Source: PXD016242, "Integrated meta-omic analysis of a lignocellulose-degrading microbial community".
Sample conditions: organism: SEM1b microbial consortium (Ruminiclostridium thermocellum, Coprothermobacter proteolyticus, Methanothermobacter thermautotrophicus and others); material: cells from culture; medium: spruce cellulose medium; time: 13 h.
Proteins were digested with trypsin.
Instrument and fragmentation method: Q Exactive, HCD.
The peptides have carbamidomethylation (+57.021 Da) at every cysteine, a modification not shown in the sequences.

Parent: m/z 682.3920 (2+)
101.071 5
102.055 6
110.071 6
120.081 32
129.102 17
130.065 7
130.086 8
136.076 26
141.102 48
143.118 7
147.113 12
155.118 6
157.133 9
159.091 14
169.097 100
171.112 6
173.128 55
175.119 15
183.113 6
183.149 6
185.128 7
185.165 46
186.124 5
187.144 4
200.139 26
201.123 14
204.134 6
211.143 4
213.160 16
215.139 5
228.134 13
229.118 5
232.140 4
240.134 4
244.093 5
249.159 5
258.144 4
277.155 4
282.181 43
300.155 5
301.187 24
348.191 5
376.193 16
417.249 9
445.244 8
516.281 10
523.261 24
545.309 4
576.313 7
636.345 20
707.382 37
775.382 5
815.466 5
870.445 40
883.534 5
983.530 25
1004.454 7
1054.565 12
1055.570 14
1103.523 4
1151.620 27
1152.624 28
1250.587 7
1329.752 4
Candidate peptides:
1. IVPALYALFGSGR, 99%
Modifications: none | Molecular formula: C65H102N16O16 | Mass error: +2.5 ppm | Bond coverage: 10 of 12 | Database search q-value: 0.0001 | Taxon: Coprothermobacter proteolyticus | Observed mass: 1362.769 Da | Stretches of unproven order: I1-V2, G10-S11
Fragment matches: 185.165 -> a2; 282.181 -> internal PAL; 870.445 -> y8; 707.382 -> y7; 120.081 -> immonium F; 1152.624 -> y11 isotope; 1151.620 -> y11; 136.076 -> immonium Y; 983.530 -> y9; 523.261 -> y5; 636.345 -> y6; 376.193 -> y4; 213.160 -> b2; 175.119 -> y1; 1055.570 -> y10 isotope; 1054.565 -> y10; 516.281 -> internal PALYA; 445.244 -> internal PALY; 576.313 -> y11++; 348.191 -> internal ALY; 232.140 -> y2
Likely interfering peptide: NIASLGEIFVNDAFSASHR, charge 3, m/z 683.35; its peaks: 228.134 -> b2; 775.382 -> y7; 1004.454 -> y9; 1103.523 -> y10; 1250.587 -> y11